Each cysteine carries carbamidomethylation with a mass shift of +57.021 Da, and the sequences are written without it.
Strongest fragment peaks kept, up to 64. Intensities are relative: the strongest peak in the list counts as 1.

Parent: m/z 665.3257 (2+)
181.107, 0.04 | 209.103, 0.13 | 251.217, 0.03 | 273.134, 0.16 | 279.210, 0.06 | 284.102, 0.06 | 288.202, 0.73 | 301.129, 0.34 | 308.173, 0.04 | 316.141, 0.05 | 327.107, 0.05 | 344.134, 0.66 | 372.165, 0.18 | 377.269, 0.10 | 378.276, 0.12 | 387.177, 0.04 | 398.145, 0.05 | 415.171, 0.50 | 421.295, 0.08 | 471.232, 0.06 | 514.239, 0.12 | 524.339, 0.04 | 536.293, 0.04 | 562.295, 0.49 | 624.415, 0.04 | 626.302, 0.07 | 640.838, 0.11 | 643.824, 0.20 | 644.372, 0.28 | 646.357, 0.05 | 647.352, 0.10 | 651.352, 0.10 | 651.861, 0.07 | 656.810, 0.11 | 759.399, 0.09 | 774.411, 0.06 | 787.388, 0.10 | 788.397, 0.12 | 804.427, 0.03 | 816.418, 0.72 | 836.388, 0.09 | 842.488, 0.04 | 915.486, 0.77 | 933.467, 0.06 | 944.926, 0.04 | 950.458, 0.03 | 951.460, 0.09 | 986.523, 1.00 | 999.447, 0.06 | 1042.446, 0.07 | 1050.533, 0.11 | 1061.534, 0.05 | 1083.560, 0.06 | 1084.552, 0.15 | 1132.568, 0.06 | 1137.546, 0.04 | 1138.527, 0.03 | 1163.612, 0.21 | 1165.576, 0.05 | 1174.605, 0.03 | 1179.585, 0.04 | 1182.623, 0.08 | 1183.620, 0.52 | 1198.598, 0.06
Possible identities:
1) (carb)-YHAVGDQLDLR | 0.99
Modified residues: carbamylation on the N-terminus
Error: -7.9 ppm
Matched intensity: 57%
Source protein: Envoplakin (EVPL, Q92817)
Observed mass: 1328.637 Da
Residues the ladder does not order: Q7-D9, L10-R11
Ions assigned: int(HA-28) = 181.11, int(HA) = 209.10, y2 = 288.20, int(HAV) = 308.17, a2 = 316.14, b2 = 344.13, a3 = 387.18, b3 = 415.17, b4 = 514.24, y10^2 = 562.30, y5 = 644.37, prec-17^2 = 656.81, y6 = 759.40, y7 = 816.42, y8 = 915.49, y9 = 986.52

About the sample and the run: Sample organism: Homo sapiens. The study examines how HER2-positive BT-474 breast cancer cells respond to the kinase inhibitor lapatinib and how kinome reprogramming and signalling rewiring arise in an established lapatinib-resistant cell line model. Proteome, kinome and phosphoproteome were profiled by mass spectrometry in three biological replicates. Recorded for this sample: strain: BT-474; material: cultured breast cancer cells; extract: full proteome, hydrophilic strong anion exchange fractionation; fraction: 15. The peptides come from proteins digested with trypsin. Fragmentation: HCD.